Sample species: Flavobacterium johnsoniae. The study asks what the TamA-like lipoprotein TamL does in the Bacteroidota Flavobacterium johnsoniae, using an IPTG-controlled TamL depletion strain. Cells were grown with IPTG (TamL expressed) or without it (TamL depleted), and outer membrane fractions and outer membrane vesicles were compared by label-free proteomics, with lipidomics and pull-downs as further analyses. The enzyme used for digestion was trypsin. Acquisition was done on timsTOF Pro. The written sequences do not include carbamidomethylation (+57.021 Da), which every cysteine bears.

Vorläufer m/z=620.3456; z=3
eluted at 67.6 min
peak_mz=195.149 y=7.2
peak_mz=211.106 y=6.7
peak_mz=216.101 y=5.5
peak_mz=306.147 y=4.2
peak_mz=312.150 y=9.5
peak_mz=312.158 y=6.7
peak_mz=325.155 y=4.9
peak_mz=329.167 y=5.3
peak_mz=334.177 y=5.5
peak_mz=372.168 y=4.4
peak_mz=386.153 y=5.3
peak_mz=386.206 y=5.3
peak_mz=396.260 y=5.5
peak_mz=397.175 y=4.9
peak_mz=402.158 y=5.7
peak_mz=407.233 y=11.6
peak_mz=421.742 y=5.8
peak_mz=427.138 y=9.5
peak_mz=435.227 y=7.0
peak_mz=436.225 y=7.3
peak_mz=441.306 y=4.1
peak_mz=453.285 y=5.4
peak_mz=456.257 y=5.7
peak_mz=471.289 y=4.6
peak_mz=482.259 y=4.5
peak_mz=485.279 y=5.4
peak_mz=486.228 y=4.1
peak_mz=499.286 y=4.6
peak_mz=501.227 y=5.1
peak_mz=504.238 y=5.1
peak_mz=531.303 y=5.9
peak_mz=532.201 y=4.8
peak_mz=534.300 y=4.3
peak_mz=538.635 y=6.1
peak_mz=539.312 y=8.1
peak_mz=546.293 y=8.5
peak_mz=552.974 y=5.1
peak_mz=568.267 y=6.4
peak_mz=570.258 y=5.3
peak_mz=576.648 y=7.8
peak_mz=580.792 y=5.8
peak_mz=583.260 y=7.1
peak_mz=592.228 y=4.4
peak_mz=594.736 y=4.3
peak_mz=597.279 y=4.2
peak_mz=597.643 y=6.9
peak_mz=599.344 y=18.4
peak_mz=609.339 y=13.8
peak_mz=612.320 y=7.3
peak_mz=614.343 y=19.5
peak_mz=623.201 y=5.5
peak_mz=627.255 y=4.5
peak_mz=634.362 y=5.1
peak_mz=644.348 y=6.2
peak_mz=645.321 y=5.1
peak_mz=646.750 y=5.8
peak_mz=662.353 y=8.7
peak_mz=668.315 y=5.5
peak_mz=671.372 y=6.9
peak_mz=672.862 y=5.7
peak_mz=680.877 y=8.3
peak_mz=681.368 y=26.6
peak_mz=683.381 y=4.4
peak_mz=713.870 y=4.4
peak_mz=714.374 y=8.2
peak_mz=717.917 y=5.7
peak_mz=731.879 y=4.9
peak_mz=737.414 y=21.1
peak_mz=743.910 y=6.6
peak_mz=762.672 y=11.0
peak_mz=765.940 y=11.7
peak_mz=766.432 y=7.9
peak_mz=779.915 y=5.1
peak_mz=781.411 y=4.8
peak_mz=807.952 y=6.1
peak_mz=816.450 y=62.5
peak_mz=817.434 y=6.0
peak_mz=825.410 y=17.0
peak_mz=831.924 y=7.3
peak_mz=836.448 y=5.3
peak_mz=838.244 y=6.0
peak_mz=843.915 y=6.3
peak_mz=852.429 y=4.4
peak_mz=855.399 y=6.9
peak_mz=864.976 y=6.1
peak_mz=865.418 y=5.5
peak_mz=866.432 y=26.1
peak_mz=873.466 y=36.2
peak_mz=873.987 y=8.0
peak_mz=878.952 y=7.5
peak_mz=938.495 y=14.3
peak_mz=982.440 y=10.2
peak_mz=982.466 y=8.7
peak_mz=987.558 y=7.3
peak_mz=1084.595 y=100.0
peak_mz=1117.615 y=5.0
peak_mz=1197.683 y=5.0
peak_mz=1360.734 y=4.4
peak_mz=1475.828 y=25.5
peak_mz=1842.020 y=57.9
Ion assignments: {"y7": 817.434, "y9": 987.558, "y10": 1084.595, "y11": 1197.683, "y11^2": 599.344, "y12": 1360.734, "y12^2": 680.877, "y13^2": 737.414, "y14^2": 765.940, "y15^2": 816.450, "y16^2": 873.466, "b4": 386.206, "b5": 499.286, "b6": 662.353, "y9-H2O^2": 485.279, "y10-NH3^2": 534.300, "y15-NH3^2": 807.952, "y16-NH3^2": 864.976, "b2-NH3": 211.106, "b3-NH3": 312.158, "b5-NH3": 482.259, "b6-H2O": 644.348, "b6-NH3": 645.321, "b12-NH3^2": 634.362, "a5": 471.289, "prec-H2O^3": 614.343, "int(GIY)": 334.177, "int(PGLK)": 396.260}
Shortlist:
1. INTGIYIPGLKNDAELK, 0.99
PTMs: none
Monoisotopic mass: 1858.0200 Da
Precursor mass error: -2.7 ppm
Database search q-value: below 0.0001
Source protein: Hypothetical lipoprotein (Fjoh_2036, A5FIA1)
Protein positions: 306-322
Observed mass: 1858.015 Da
Order not fixed by the main ion series: G9-L10, K11-K17